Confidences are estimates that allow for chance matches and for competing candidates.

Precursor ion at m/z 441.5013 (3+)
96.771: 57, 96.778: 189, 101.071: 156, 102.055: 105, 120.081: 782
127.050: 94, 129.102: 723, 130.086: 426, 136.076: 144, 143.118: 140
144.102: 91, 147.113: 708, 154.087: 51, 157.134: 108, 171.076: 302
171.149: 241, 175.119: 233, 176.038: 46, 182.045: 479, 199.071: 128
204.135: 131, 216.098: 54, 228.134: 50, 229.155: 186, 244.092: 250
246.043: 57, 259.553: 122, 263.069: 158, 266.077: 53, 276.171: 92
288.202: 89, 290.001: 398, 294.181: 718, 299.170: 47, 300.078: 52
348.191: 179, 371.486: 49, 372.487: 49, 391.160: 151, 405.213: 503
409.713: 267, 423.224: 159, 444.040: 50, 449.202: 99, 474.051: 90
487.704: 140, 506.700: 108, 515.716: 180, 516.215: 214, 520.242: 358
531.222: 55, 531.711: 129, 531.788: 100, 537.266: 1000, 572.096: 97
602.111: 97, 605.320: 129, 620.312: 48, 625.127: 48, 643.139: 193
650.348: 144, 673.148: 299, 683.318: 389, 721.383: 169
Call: DM[Oxidation]SAQALNEFK with an iron(III) ion in place of three protons (+52.911 Da) (unlocalised)
Est. probability: 90%
Fragment assignments: 101.07: immonium Q, 102.06: immonium E, 120.08: immonium F, 129.10: y1-H2O, 130.09: y1-NH3, 147.11: y1, 216.10: int NE-CO, 228.13: int LN, 244.09: int NE, 276.17: y2-H2O, 294.18: y2, 299.17: int ALN, 391.16: int NEF, 405.21: y3-H2O, 423.22: y3, 474.05: b4, 520.24: y4-NH3, 537.27: y4, 602.11: b5, 650.35: y5, 673.15: b6, 721.38: y6

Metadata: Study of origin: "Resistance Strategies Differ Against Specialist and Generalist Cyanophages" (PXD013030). Recorded for this sample: organism: Synechococcus; treatment: cyanophage infection. The peptides result from digestion with trypsin. Instrument and fragmentation method: Q Exactive, HCD.